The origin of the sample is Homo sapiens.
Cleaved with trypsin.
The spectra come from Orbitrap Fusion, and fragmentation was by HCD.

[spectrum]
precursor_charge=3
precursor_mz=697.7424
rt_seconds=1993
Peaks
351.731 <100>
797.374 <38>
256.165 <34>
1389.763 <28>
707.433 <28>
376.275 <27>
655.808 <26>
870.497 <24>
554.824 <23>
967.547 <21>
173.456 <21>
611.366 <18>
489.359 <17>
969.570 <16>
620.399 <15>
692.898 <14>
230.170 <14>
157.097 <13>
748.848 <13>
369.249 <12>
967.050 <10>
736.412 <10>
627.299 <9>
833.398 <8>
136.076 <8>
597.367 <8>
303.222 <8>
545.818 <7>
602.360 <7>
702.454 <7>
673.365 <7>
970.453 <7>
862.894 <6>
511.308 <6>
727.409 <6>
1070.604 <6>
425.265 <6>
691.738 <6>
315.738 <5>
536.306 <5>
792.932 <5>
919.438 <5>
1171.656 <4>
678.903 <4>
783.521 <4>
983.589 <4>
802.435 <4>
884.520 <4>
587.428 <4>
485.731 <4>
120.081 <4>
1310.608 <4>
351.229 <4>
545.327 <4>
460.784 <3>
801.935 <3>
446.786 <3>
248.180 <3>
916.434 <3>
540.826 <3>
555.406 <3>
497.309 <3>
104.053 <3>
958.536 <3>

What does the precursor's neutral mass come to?
2090.205 Da. Working: subtract the proton mass 1.00728 from the m/z, then multiply by 3.

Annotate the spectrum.
b2++: 351.731
y10+: 1389.763
y4+: 707.433
y1+: 376.275
y5+: 870.497
b6++: 554.824
b7++: 611.366
y2+: 489.359
y3+: 620.399
b8++: 692.898
tag ion: 230.170
b9++: 736.412
Imm-Y: 136.076
b6-H2O++: 545.818
b7-H2O++: 602.360
b2+: 702.454
b5++: 511.308
b9-H2O++: 727.409
y7+: 1070.604
b3++: 425.265
prec-H2O+++: 691.738
b10-H2O++: 792.932
y8+: 1171.656
b10++ 13C: 802.435
b1+: 587.428
Imm-F: 120.081
b4++: 460.784
b10++: 801.935
Imm-M: 104.053

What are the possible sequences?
{"[+229.1629]-K[+229.1629]N[+0.9840]FATSLYSMIK[+229.1629]": 0.99}